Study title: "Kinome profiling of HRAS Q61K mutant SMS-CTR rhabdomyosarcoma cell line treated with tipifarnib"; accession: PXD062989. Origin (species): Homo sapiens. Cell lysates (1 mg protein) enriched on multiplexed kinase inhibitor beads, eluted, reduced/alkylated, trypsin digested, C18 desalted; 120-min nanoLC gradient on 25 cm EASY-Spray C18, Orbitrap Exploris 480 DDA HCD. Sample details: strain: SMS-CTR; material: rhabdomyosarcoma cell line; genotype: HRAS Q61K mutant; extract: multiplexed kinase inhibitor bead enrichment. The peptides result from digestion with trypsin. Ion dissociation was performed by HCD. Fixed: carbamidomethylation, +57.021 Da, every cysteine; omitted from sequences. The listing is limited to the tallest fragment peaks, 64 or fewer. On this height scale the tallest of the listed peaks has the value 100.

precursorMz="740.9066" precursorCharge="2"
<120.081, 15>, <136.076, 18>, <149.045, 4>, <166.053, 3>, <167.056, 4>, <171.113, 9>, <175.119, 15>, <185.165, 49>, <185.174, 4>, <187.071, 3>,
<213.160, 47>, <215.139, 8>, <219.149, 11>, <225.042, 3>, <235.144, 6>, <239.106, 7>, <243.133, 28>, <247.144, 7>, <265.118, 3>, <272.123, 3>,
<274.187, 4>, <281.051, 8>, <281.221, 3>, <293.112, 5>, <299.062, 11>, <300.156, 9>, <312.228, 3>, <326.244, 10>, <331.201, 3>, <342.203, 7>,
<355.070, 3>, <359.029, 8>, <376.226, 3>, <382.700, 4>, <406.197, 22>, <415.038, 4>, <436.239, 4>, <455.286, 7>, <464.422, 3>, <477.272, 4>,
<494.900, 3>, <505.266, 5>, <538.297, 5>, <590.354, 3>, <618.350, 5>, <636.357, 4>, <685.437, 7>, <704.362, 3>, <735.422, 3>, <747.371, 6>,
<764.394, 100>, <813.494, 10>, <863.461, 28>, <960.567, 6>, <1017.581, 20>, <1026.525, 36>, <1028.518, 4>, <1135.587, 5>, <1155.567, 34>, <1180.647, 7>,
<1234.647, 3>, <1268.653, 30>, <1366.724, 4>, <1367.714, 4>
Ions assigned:
175.119: y1 +R
538.297: y4 +TVY
764.394: y6 +PE
382.700: y6(2+)
863.461: y7 +V
1026.525: y8 +Y
1155.567: y9 +E
1268.653: y10 +L
1367.714: y11 +V
213.160: b2 +LV
326.244: b3 +L
455.286: b4 +E
618.350: b5 +Y
747.371: y6-NH3
185.165: a2
590.354: a5
215.139: internal LE-CO
243.133: internal LE
265.118: internal EY-CO
293.112: internal EY
342.203: internal VLE
406.197: internal LEY
505.266: internal VLEY
136.076: immonium Y
Candidate sequences:
  LVLEYVPETVYR - secure, 99%
Modifications: none | Theoretical neutral mass: 1479.7973 Da | Intensity explained: 68% | Backbone bonds with an ion: 8 of 11 | Protein: Glycogen synthase kinase-3 alpha (GSK3A, P49840) | Protein positions: 193-204 | Stretches of unproven order: P7-E8, T9-Y11